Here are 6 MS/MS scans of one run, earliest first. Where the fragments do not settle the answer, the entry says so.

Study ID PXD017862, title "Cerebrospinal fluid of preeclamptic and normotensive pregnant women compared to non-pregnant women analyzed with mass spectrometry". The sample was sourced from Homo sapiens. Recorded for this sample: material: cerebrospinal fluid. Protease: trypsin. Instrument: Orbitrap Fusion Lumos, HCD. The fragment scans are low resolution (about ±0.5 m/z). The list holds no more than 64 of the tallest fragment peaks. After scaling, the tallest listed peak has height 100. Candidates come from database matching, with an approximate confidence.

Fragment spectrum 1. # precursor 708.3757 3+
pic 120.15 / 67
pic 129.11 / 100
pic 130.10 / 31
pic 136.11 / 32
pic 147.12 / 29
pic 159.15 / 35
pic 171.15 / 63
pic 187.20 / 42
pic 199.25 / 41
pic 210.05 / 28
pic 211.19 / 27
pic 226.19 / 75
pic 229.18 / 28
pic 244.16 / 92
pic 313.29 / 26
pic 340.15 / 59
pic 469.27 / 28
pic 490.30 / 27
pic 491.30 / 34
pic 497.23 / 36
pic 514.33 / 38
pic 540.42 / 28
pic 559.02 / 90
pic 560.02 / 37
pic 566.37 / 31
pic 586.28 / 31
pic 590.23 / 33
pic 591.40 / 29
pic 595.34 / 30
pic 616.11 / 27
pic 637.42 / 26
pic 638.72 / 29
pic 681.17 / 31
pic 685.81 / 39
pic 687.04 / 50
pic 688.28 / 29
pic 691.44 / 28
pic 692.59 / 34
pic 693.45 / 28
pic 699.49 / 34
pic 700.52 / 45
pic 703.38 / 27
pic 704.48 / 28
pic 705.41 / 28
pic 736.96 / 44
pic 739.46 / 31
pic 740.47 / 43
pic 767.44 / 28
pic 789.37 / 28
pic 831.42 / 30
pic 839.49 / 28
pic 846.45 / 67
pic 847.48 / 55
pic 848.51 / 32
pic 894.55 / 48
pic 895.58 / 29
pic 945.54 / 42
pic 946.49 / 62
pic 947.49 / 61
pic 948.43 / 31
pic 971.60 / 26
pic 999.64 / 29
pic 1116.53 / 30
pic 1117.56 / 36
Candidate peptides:
1) VVNNSPQPQ[Deamidated]NVVFDVQIPK, probability 25%
2) VVNNSPQ[Deamidated]PQNVVFDVQIPK, probability 25%
3) VVNNSPQPQNVVFDVQ[Deamidated]IPK, probability 15%
4) VVNNSPQPQN[Deamidated]VVFDVQIPK, probability 15%
5) something else, probability 20%
The fragments leave the site open.
From protein: Inter-alpha-trypsin inhibitor heavy chain H2 (ITIH2, P19823)
Assignments (top candidate):
pic 120.15 / 67 "immonium F"
pic 129.11 / 100 "y1-H2O"
pic 130.10 / 31 "unknown"
pic 136.11 / 32 "unknown"
pic 147.12 / 29 "y1"
pic 159.15 / 35 "unknown"
pic 171.15 / 63 "a2"
pic 187.20 / 42 "unknown"
pic 199.25 / 41 "b2"
pic 210.05 / 28 "unknown"
pic 211.19 / 27 "unknown"
pic 226.19 / 75 "y2-H2O"
pic 229.18 / 28 "unknown"
pic 244.16 / 92 "y2"
pic 313.29 / 26 "b3"
pic 340.15 / 59 "unknown"
pic 469.27 / 28 "unknown"
pic 490.30 / 27 "unknown"
pic 491.30 / 34 "unknown"
pic 497.23 / 36 "unknown"
pic 514.33 / 38 "b5"
pic 540.42 / 28 "b10²⁺"
pic 559.02 / 90 "unknown"
pic 560.02 / 37 "unknown"
pic 566.37 / 31 "y5-H2O"
pic 586.28 / 31 "unknown"
pic 590.23 / 33 "b11²⁺"
pic 591.40 / 29 "unknown"
pic 595.34 / 30 "unknown"
pic 616.11 / 27 "unknown"
pic 637.42 / 26 "unknown"
pic 638.72 / 29 "unknown"
pic 681.17 / 31 "unknown"
pic 685.81 / 39 "unknown"
pic 687.04 / 50 "unknown"
pic 688.28 / 29 "unknown"
pic 691.44 / 28 "unknown"
pic 692.59 / 34 "unknown"
pic 693.45 / 28 "unknown"
pic 699.49 / 34 "y6"
pic 700.52 / 45 "unknown"
pic 703.38 / 27 "unknown"
pic 704.48 / 28 "unknown"
pic 705.41 / 28 "unknown"
pic 736.96 / 44 "unknown"
pic 739.46 / 31 "b7"
pic 740.47 / 43 "unknown"
pic 767.44 / 28 "unknown"
pic 789.37 / 28 "unknown"
pic 831.42 / 30 "unknown"
pic 839.49 / 28 "unknown"
pic 846.45 / 67 "y7"
pic 847.48 / 55 "unknown"
pic 848.51 / 32 "unknown"
pic 894.55 / 48 "unknown"
pic 895.58 / 29 "unknown"
pic 945.54 / 42 "y8"
pic 946.49 / 62 "unknown"
pic 947.49 / 61 "unknown"
pic 948.43 / 31 "unknown"
pic 971.60 / 26 "unknown"
pic 999.64 / 29 "unknown"
pic 1116.53 / 30 "unknown"
pic 1117.56 / 36 "unknown"

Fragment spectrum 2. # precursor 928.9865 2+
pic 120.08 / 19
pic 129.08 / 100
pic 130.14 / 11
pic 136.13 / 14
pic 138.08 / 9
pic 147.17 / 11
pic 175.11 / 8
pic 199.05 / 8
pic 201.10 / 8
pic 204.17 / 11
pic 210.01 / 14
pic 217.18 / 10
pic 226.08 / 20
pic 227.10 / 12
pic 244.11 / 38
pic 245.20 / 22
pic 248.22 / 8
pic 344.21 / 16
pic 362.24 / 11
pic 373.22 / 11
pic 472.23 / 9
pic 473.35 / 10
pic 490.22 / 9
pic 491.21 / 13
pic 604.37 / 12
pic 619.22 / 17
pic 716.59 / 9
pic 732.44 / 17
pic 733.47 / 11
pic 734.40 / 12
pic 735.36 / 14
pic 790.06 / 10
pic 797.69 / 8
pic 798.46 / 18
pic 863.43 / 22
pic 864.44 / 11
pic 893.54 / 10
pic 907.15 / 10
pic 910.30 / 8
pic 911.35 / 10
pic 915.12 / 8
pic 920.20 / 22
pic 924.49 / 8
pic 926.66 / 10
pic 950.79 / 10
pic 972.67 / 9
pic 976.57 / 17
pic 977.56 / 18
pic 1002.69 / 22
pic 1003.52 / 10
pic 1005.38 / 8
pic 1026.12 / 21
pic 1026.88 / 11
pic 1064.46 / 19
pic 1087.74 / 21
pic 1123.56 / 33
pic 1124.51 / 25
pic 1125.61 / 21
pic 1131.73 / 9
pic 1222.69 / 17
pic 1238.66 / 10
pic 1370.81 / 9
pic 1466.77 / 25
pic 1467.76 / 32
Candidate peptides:
1) FN[Deamidated]KPFVFLMIEQNTK, probability 80%
2) something else, probability 20%
Assignments:
pic 120.08 / 19 "unknown"
pic 129.08 / 100 "y1-H2O"
pic 130.14 / 11 "unknown"
pic 136.13 / 14 "unknown"
pic 138.08 / 9 "unknown"
pic 147.17 / 11 "y1"
pic 175.11 / 8 "unknown"
pic 199.05 / 8 "unknown"
pic 201.10 / 8 "unknown"
pic 204.17 / 11 "unknown"
pic 210.01 / 14 "unknown"
pic 217.18 / 10 "unknown"
pic 226.08 / 20 "unknown"
pic 227.10 / 12 "unknown"
pic 244.11 / 38 "unknown"
pic 245.20 / 22 "unknown"
pic 248.22 / 8 "y2"
pic 344.21 / 16 "y3-H2O"
pic 362.24 / 11 "y3"
pic 373.22 / 11 "b3-H2O"
pic 472.23 / 9 "y4-H2O"
pic 473.35 / 10 "y4-NH3"
pic 490.22 / 9 "y4"
pic 491.21 / 13 "unknown"
pic 604.37 / 12 "unknown"
pic 619.22 / 17 "y5"
pic 716.59 / 9 "unknown"
pic 732.44 / 17 "y6"
pic 733.47 / 11 "unknown"
pic 734.40 / 12 "b6"
pic 735.36 / 14 "unknown"
pic 790.06 / 10 "unknown"
pic 797.69 / 8 "unknown"
pic 798.46 / 18 "unknown"
pic 863.43 / 22 "y7"
pic 864.44 / 11 "unknown"
pic 893.54 / 10 "unknown"
pic 907.15 / 10 "unknown"
pic 910.30 / 8 "unknown"
pic 911.35 / 10 "unknown"
pic 915.12 / 8 "unknown"
pic 920.20 / 22 "p-H2O²⁺"
pic 924.49 / 8 "unknown"
pic 926.66 / 10 "unknown"
pic 950.79 / 10 "unknown"
pic 972.67 / 9 "unknown"
pic 976.57 / 17 "y8"
pic 977.56 / 18 "b8-NH3"
pic 1002.69 / 22 "unknown"
pic 1003.52 / 10 "unknown"
pic 1005.38 / 8 "unknown"
pic 1026.12 / 21 "unknown"
pic 1026.88 / 11 "unknown"
pic 1064.46 / 19 "unknown"
pic 1087.74 / 21 "unknown"
pic 1123.56 / 33 "y9"
pic 1124.51 / 25 "y9 isotope"
pic 1125.61 / 21 "unknown"
pic 1131.73 / 9 "unknown"
pic 1222.69 / 17 "y10"
pic 1238.66 / 10 "b10"
pic 1370.81 / 9 "unknown"
pic 1466.77 / 25 "y12"
pic 1467.76 / 32 "a12"

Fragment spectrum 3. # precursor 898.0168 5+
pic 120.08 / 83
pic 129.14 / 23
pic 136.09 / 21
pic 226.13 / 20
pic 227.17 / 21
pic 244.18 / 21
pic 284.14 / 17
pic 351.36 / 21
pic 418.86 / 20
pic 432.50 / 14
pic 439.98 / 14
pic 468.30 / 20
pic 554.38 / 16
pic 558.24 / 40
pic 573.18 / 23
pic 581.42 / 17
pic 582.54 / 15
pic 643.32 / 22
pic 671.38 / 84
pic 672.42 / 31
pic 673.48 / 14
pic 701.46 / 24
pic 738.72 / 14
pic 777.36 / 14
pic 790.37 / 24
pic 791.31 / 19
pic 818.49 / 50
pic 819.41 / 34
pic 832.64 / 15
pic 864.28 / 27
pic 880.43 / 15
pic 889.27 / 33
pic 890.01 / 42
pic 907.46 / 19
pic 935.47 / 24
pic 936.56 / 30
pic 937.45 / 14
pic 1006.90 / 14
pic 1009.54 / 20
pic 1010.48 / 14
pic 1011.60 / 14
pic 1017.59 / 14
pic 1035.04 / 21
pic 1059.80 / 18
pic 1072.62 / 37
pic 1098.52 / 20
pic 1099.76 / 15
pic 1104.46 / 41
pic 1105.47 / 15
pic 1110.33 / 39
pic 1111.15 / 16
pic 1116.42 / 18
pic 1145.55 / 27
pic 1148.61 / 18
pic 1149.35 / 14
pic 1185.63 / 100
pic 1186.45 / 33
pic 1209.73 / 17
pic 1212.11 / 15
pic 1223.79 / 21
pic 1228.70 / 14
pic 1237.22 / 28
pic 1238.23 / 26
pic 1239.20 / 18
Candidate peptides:
1) RDTANLFPQ[Deamidated]TSLTLHMWPDTEGTFNVEC[Carbamidomethyl]LTTDHYTGGMK, probability 50%
2) RDTANLFPQTSLTLHMWPDTEGTFNVEC[Carbamidomethyl]LTTDHYTGGMK at M+1, probability 25%
3) RDTANLFPQTSLTLHMWPDTEGTFN[Deamidated]VEC[Carbamidomethyl]LTTDHYTGGMK, probability 10%
4) something else, probability 15%
From protein: Ceruloplasmin (CP, P00450)
Assignments (top candidate):
pic 120.08 / 83 "immonium F"
pic 129.14 / 23 "a1 or y1-H2O"
pic 136.09 / 21 "immonium Y"
pic 226.13 / 20 "unknown"
pic 227.17 / 21 "unknown"
pic 244.18 / 21 "a2"
pic 284.14 / 17 "unknown"
pic 351.36 / 21 "unknown"
pic 418.86 / 20 "unknown"
pic 432.50 / 14 "unknown"
pic 439.98 / 14 "unknown"
pic 468.30 / 20 "unknown"
pic 554.38 / 16 "unknown"
pic 558.24 / 40 "b5"
pic 573.18 / 23 "unknown"
pic 581.42 / 17 "unknown"
pic 582.54 / 15 "unknown"
pic 643.32 / 22 "a6"
pic 671.38 / 84 "b6"
pic 672.42 / 31 "b6 isotope"
pic 673.48 / 14 "unknown"
pic 701.46 / 24 "unknown"
pic 738.72 / 14 "unknown"
pic 777.36 / 14 "unknown"
pic 790.37 / 24 "a7"
pic 791.31 / 19 "unknown"
pic 818.49 / 50 "b7"
pic 819.41 / 34 "unknown"
pic 832.64 / 15 "unknown"
pic 864.28 / 27 "unknown"
pic 880.43 / 15 "unknown"
pic 889.27 / 33 "unknown"
pic 890.01 / 42 "unknown"
pic 907.46 / 19 "unknown"
pic 935.47 / 24 "unknown"
pic 936.56 / 30 "unknown"
pic 937.45 / 14 "unknown"
pic 1006.90 / 14 "unknown"
pic 1009.54 / 20 "y9"
pic 1010.48 / 14 "y9 isotope"
pic 1011.60 / 14 "unknown"
pic 1017.59 / 14 "unknown"
pic 1035.04 / 21 "unknown"
pic 1059.80 / 18 "unknown"
pic 1072.62 / 37 "unknown"
pic 1098.52 / 20 "unknown"
pic 1099.76 / 15 "unknown"
pic 1104.46 / 41 "b19-H2O²⁺"
pic 1105.47 / 15 "unknown"
pic 1110.33 / 39 "y10"
pic 1111.15 / 16 "y10 isotope"
pic 1116.42 / 18 "unknown"
pic 1145.55 / 27 "b10"
pic 1148.61 / 18 "unknown"
pic 1149.35 / 14 "unknown"
pic 1185.63 / 100 "unknown"
pic 1186.45 / 33 "unknown"
pic 1209.73 / 17 "unknown"
pic 1212.11 / 15 "unknown"
pic 1223.79 / 21 "unknown"
pic 1228.70 / 14 "b21²⁺"
pic 1237.22 / 28 "y22²⁺"
pic 1238.23 / 26 "unknown"
pic 1239.20 / 18 "unknown"

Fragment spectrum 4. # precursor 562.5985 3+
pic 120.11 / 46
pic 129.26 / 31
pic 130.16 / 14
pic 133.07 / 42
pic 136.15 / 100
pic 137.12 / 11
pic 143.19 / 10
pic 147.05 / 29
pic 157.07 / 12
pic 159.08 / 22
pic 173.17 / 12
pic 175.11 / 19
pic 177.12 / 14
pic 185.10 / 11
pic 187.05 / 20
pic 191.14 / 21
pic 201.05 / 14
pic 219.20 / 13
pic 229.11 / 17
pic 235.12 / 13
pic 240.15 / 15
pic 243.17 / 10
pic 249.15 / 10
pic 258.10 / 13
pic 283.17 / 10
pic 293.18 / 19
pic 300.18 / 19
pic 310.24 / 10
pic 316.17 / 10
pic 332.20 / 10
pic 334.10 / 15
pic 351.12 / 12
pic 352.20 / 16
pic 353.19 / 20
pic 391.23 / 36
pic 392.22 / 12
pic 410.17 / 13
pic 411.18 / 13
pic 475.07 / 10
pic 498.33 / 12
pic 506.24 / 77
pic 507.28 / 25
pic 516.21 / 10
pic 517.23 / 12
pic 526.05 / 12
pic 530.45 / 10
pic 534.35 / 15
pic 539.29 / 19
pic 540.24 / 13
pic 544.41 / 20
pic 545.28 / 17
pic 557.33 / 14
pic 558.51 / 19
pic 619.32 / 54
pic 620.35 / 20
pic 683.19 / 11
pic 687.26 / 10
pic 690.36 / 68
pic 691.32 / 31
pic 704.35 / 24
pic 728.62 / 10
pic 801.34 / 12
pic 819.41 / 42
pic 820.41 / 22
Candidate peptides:
1) EQLGEFYEALDCLR, probability 99%
Molecular formula: C74H112N18O25S
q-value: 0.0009
From protein: Alpha-1-acid glycoprotein 1 (ORM1, P02763)
Assignments:
pic 120.11 / 46 "immonium F"
pic 129.26 / 31 "unknown"
pic 130.16 / 14 "unknown"
pic 133.07 / 42 "unknown"
pic 136.15 / 100 "immonium Y"
pic 137.12 / 11 "unknown"
pic 143.19 / 10 "unknown"
pic 147.05 / 29 "unknown"
pic 157.07 / 12 "y1-H2O"
pic 159.08 / 22 "unknown"
pic 173.17 / 12 "unknown"
pic 175.11 / 19 "y1"
pic 177.12 / 14 "unknown"
pic 185.10 / 11 "unknown"
pic 187.05 / 20 "unknown"
pic 191.14 / 21 "unknown"
pic 201.05 / 14 "unknown"
pic 219.20 / 13 "unknown"
pic 229.11 / 17 "unknown"
pic 235.12 / 13 "unknown"
pic 240.15 / 15 "unknown"
pic 243.17 / 10 "unknown"
pic 249.15 / 10 "unknown"
pic 258.10 / 13 "b2"
pic 283.17 / 10 "unknown"
pic 293.18 / 19 "unknown"
pic 300.18 / 19 "unknown"
pic 310.24 / 10 "unknown"
pic 316.17 / 10 "unknown"
pic 332.20 / 10 "unknown"
pic 334.10 / 15 "unknown"
pic 351.12 / 12 "unknown"
pic 352.20 / 16 "unknown"
pic 353.19 / 20 "b3-H2O"
pic 391.23 / 36 "y3"
pic 392.22 / 12 "y3 isotope"
pic 410.17 / 13 "y7²⁺ or b4-H2O"
pic 411.18 / 13 "unknown"
pic 475.07 / 10 "unknown"
pic 498.33 / 12 "unknown"
pic 506.24 / 77 "y4"
pic 507.28 / 25 "y4 isotope"
pic 516.21 / 10 "unknown"
pic 517.23 / 12 "unknown"
pic 526.05 / 12 "unknown"
pic 530.45 / 10 "unknown"
pic 534.35 / 15 "b9²⁺"
pic 539.29 / 19 "b5-H2O"
pic 540.24 / 13 "unknown"
pic 544.41 / 20 "unknown"
pic 545.28 / 17 "unknown"
pic 557.33 / 14 "b5"
pic 558.51 / 19 "unknown"
pic 619.32 / 54 "y5"
pic 620.35 / 20 "y5 isotope"
pic 683.19 / 11 "unknown"
pic 687.26 / 10 "b6-NH3"
pic 690.36 / 68 "y6"
pic 691.32 / 31 "y6 isotope"
pic 704.35 / 24 "b6"
pic 728.62 / 10 "unknown"
pic 801.34 / 12 "unknown"
pic 819.41 / 42 "y7"
pic 820.41 / 22 "y7 isotope"

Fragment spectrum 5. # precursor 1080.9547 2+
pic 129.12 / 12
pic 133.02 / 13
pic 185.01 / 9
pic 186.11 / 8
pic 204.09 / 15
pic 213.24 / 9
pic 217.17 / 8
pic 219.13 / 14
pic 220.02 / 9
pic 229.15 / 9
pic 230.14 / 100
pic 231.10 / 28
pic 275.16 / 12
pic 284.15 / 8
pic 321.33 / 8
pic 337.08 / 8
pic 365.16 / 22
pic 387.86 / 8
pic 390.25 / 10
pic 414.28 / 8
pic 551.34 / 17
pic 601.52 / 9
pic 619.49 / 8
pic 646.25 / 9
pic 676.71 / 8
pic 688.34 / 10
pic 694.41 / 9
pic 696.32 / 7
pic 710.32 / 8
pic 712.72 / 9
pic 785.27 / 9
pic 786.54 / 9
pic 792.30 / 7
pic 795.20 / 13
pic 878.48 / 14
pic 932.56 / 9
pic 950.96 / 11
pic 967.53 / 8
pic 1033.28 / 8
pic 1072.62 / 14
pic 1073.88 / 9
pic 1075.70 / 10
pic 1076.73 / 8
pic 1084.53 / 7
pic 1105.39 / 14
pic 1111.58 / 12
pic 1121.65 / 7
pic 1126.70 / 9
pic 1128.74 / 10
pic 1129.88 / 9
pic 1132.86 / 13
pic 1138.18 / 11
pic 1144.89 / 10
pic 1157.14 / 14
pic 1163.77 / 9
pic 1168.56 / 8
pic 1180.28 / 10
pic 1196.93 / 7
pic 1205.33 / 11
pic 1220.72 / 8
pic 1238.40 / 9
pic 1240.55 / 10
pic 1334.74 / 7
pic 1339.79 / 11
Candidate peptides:
1) Q[Deamidated]C[Carbamidomethyl]QDLGAFTESMVVFGC[Carbamidomethyl]PN, probability 45%
2) something else, probability 55%
Assignments:
pic 129.12 / 12 "unknown"
pic 133.02 / 13 "y1"
pic 185.01 / 9 "unknown"
pic 186.11 / 8 "unknown"
pic 204.09 / 15 "unknown"
pic 213.24 / 9 "unknown"
pic 217.17 / 8 "unknown"
pic 219.13 / 14 "unknown"
pic 220.02 / 9 "unknown"
pic 229.15 / 9 "unknown"
pic 230.14 / 100 "y2"
pic 231.10 / 28 "unknown"
pic 275.16 / 12 "unknown"
pic 284.15 / 8 "unknown"
pic 321.33 / 8 "unknown"
pic 337.08 / 8 "unknown"
pic 365.16 / 22 "unknown"
pic 387.86 / 8 "unknown"
pic 390.25 / 10 "y3 or a3"
pic 414.28 / 8 "unknown"
pic 551.34 / 17 "unknown"
pic 601.52 / 9 "unknown"
pic 619.49 / 8 "unknown"
pic 646.25 / 9 "b5"
pic 676.71 / 8 "unknown"
pic 688.34 / 10 "unknown"
pic 694.41 / 9 "unknown"
pic 696.32 / 7 "unknown"
pic 710.32 / 8 "unknown"
pic 712.72 / 9 "unknown"
pic 785.27 / 9 "unknown"
pic 786.54 / 9 "unknown"
pic 792.30 / 7 "y7"
pic 795.20 / 13 "unknown"
pic 878.48 / 14 "unknown"
pic 932.56 / 9 "unknown"
pic 950.96 / 11 "unknown"
pic 967.53 / 8 "unknown"
pic 1033.28 / 8 "unknown"
pic 1072.62 / 14 "unknown"
pic 1073.88 / 9 "unknown"
pic 1075.70 / 10 "unknown"
pic 1076.73 / 8 "unknown"
pic 1084.53 / 7 "unknown"
pic 1105.39 / 14 "unknown"
pic 1111.58 / 12 "unknown"
pic 1121.65 / 7 "y10-H2O"
pic 1126.70 / 9 "unknown"
pic 1128.74 / 10 "unknown"
pic 1129.88 / 9 "unknown"
pic 1132.86 / 13 "unknown"
pic 1138.18 / 11 "unknown"
pic 1144.89 / 10 "unknown"
pic 1157.14 / 14 "unknown"
pic 1163.77 / 9 "unknown"
pic 1168.56 / 8 "unknown"
pic 1180.28 / 10 "unknown"
pic 1196.93 / 7 "unknown"
pic 1205.33 / 11 "unknown"
pic 1220.72 / 8 "unknown"
pic 1238.40 / 9 "b11"
pic 1240.55 / 10 "y11"
pic 1334.74 / 7 "unknown"
pic 1339.79 / 11 "unknown"

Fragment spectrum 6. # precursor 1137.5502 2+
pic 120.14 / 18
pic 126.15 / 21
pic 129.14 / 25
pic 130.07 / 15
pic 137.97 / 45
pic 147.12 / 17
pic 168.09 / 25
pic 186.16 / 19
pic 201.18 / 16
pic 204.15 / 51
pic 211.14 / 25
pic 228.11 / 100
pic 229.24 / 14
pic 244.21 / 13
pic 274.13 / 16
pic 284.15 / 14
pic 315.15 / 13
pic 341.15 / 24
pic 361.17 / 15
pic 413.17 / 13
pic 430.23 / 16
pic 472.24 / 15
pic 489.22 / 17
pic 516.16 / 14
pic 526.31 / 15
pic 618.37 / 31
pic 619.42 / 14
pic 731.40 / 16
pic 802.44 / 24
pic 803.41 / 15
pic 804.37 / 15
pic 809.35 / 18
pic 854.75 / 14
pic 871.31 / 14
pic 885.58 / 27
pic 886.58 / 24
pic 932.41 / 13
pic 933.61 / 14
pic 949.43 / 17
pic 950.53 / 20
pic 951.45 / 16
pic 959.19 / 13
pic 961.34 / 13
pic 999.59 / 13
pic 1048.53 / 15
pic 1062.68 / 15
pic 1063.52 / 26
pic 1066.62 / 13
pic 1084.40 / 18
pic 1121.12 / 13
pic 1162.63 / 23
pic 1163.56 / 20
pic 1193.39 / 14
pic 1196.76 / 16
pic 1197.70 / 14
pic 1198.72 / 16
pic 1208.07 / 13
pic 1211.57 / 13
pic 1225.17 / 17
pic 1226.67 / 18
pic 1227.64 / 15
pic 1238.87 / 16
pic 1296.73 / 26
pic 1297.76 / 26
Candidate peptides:
1) VQLSNDFDEYIM[Oxidation]AIEQTIK at M+1, probability 80%
2) something else, probability 20%
Assignments:
pic 120.14 / 18 "immonium F"
pic 126.15 / 21 "unknown"
pic 129.14 / 25 "y1-H2O"
pic 130.07 / 15 "unknown"
pic 137.97 / 45 "unknown"
pic 147.12 / 17 "y1"
pic 168.09 / 25 "unknown"
pic 186.16 / 19 "unknown"
pic 201.18 / 16 "unknown"
pic 204.15 / 51 "unknown"
pic 211.14 / 25 "b2-NH3"
pic 228.11 / 100 "b2"
pic 229.24 / 14 "unknown"
pic 244.21 / 13 "unknown"
pic 274.13 / 16 "unknown"
pic 284.15 / 14 "unknown"
pic 315.15 / 13 "unknown"
pic 341.15 / 24 "b3"
pic 361.17 / 15 "y3"
pic 413.17 / 13 "unknown"
pic 430.23 / 16 "unknown"
pic 472.24 / 15 "y4-NH3"
pic 489.22 / 17 "y4"
pic 516.16 / 14 "unknown"
pic 526.31 / 15 "unknown"
pic 618.37 / 31 "y5"
pic 619.42 / 14 "y5 isotope"
pic 731.40 / 16 "y6"
pic 802.44 / 24 "y7"
pic 803.41 / 15 "y7 isotope"
pic 804.37 / 15 "b7"
pic 809.35 / 18 "unknown"
pic 854.75 / 14 "unknown"
pic 871.31 / 14 "unknown"
pic 885.58 / 27 "unknown"
pic 886.58 / 24 "unknown"
pic 932.41 / 13 "y8-NH3"
pic 933.61 / 14 "unknown"
pic 949.43 / 17 "y8"
pic 950.53 / 20 "unknown"
pic 951.45 / 16 "unknown"
pic 959.19 / 13 "unknown"
pic 961.34 / 13 "unknown"
pic 999.59 / 13 "unknown"
pic 1048.53 / 15 "b9"
pic 1062.68 / 15 "y9"
pic 1063.52 / 26 "unknown"
pic 1066.62 / 13 "unknown"
pic 1084.40 / 18 "unknown"
pic 1121.12 / 13 "unknown"
pic 1162.63 / 23 "unknown"
pic 1163.56 / 20 "unknown"
pic 1193.39 / 14 "b10-H2O"
pic 1196.76 / 16 "unknown"
pic 1197.70 / 14 "unknown"
pic 1198.72 / 16 "unknown"
pic 1208.07 / 13 "unknown"
pic 1211.57 / 13 "b10"
pic 1225.17 / 17 "unknown"
pic 1226.67 / 18 "unknown"
pic 1227.64 / 15 "unknown"
pic 1238.87 / 16 "unknown"
pic 1296.73 / 26 "unknown"
pic 1297.76 / 26 "unknown"